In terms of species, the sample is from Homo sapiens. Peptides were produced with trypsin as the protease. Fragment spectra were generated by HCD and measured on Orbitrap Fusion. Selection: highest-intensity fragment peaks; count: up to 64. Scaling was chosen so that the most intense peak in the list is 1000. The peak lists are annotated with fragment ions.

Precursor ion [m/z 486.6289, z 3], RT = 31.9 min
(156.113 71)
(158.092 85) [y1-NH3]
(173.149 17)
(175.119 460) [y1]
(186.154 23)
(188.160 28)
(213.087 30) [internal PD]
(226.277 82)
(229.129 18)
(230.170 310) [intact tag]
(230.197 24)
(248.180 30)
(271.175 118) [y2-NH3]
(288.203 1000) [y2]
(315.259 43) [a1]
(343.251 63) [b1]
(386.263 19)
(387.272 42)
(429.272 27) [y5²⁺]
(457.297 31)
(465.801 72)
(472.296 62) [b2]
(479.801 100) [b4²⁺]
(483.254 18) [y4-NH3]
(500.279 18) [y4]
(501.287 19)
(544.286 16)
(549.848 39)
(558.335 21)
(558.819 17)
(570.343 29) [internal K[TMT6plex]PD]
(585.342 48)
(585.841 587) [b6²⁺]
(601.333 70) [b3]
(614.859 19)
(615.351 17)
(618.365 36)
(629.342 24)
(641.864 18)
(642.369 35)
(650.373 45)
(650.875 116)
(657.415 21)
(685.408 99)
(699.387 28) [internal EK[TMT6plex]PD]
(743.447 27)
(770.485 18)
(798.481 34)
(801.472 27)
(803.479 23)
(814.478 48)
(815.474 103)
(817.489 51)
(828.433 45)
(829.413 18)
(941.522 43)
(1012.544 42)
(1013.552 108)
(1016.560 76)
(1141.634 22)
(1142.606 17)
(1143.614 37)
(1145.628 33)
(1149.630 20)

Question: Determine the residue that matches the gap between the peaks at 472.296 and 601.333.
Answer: A gap of 129.037 fits glutamate (E), residue mass 129.043.

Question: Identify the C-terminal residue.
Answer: Residue: arginine (R).

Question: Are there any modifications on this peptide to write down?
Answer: Yes. Modification entry: a TMT 6/10/11-plex tag on the N-terminus and a TMT 6/10/11-plex tag on K4.

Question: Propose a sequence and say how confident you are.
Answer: [TMT6plex]-LEEK[TMT6plex]PDLR 98%

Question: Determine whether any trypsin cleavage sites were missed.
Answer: None were missed.

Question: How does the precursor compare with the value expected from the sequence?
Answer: The theoretical m/z is 486.6291, which gives an error of -0.4 ppm.

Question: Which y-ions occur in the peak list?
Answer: y1, y2, y4 and y5.